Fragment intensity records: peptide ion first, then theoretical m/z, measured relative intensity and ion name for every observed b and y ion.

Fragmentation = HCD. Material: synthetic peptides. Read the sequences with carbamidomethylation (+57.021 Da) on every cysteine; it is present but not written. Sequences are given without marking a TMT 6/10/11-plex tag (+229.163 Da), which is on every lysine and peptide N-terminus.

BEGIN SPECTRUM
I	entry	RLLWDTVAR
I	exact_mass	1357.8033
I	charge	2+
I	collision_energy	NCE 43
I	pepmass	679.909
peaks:
175.119:100 (y1);457.276:55 (b5^2)
446.272:50 (y4);913.546:33 (b5)
386.271:28 (b1);246.156:13 (y2)
612.439:7 (b3);973.547:7 (y8)
507.800:6 (b6^2);561.299:6 (y5)
747.378:6 (y6);798.519:6 (b4)
860.462:6 (y7);499.355:5 (b2)
399.763:4 (b4^2);1014.593:3 (b6)
END SPECTRUM

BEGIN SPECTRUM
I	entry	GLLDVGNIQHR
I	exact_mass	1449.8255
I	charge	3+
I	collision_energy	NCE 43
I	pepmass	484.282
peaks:
628.387:100 (b4);400.276:45 (b2)
175.119:27 (y1);513.360:24 (b3)
724.385:23 (y6);440.236:20 (y3)
312.178:16 (y2);287.192:13 (b1)
553.320:11 (y4);667.363:9 (y5)
784.477:9 (b6);898.520:6 (b7)
727.455:4 (b5);823.453:3 (y7)
156.593:1 (y2^2);362.696:1 (y6^2)
938.480:1 (y8)
END SPECTRUM

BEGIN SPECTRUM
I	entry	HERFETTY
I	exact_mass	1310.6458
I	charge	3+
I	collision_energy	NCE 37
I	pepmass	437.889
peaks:
182.081:100 (y1);464.746:95 (b5^2)
326.690:52 (b3^2);515.269:25 (b6^2)
367.229:22 (b1);496.272:21 (b2)
400.224:11 (b4^2);283.129:10 (y2)
184.118:6 (b1^2);565.793:5 (b7^2)
248.639:2 (b2^2)
END SPECTRUM

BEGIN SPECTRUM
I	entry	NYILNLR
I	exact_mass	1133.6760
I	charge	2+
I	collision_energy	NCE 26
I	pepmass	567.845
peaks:
175.119:100 (y1);620.361:65 (b3)
847.488:60 (b5);733.445:45 (b4)
344.213:43 (b1);507.276:34 (b2)
960.572:30 (b6);791.477:24 (y6)
628.414:21 (y5);515.330:14 (y4)
288.203:12 (y2);402.246:6 (y3)
END SPECTRUM

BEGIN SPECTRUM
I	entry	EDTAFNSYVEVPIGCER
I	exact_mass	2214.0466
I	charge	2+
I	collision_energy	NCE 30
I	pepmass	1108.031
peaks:
731.350:100 (y6);474.240:68 (b2)
1385.642:62 (b10);1484.711:54 (b11)
830.419:43 (y7);1741.821:35 (y15)
646.325:33 (b4);793.393:28 (b5)
575.287:27 (b3);1157.531:27 (b8)
359.213:25 (b1);1308.625:25 (y11)
994.468:24 (b7);1058.530:23 (y9)
959.461:22 (y8);1422.668:22 (y12)
175.119:21 (y1);907.436:21 (b6)
1256.600:21 (b9);1569.737:19 (y13)
1221.593:18 (y10);1640.774:17 (y14)
521.214:13 (y4);1856.848:10 (y16)
304.162:4 (y2);634.298:3 (y5)
END SPECTRUM

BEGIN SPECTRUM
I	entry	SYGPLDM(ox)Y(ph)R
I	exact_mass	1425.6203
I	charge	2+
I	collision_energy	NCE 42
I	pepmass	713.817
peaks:
537.287:100 (b3);317.202:98 (b1)
175.119:70 (y1);862.451:66 (b6)
480.266:52 (b2);418.149:33 (y2)
747.424:22 (b5);565.184:10 (y3)
634.340:7 (b4);680.211:1 (y4)
1009.486:1 (b7)
END SPECTRUM

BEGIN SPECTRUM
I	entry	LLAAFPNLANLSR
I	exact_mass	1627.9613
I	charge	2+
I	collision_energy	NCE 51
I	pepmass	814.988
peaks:
343.254:100 (b1);527.375:77 (b3)
598.413:69 (b4);456.338:68 (b2)
175.119:37 (y1);745.481:27 (b5)
262.151:11 (y2);375.235:8 (y3)
560.315:5 (y5);489.278:4 (y4)
884.495:4 (y8);673.399:3 (y6)
956.577:3 (b7);787.442:1 (y7)
1173.637:1 (y11)
END SPECTRUM

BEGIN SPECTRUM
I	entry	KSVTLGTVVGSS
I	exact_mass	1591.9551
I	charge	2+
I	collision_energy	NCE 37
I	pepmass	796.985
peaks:
573.368:100 (b7^2);522.845:61 (b6^2)
622.903:26 (b8^2);1145.729:8 (b7)
587.428:7 (b1);193.082:6 (y2)
672.437:6 (b9^2);1044.682:6 (b6)
773.529:5 (b3);874.576:5 (b4)
674.460:4 (b2);700.948:3 (b10^2)
987.660:3 (b5);106.050:2 (y1)
250.103:2 (y3);349.172:2 (y4)
1244.798:2 (b8)
END SPECTRUM

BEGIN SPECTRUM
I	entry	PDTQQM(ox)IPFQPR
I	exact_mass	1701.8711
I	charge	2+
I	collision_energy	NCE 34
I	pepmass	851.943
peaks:
442.250:100 (b2);644.352:61 (y5)
272.172:32 (y2);799.415:29 (b5)
671.356:18 (b4);1059.534:17 (b7)
543.298:16 (b3);757.436:15 (y6)
946.450:15 (b6);400.230:11 (y3)
175.119:10 (y1);1261.636:10 (y10)
547.299:3 (y4);904.471:2 (y7)
1032.530:2 (y8);1431.714:2 (b10)
END SPECTRUM

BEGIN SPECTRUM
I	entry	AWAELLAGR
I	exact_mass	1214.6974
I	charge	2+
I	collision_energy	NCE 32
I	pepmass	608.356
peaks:
687.366:100 (b4);800.450:92 (b5)
301.207:83 (b1);915.505:83 (y8)
529.346:58 (y5);175.119:50 (y1)
913.534:50 (b6);729.425:42 (y7)
487.287:33 (b2);984.572:33 (b7)
558.324:25 (b3);1041.593:25 (b8)
658.388:17 (y6);232.140:8 (y2)
303.178:8 (y3);416.262:8 (y4)
END SPECTRUM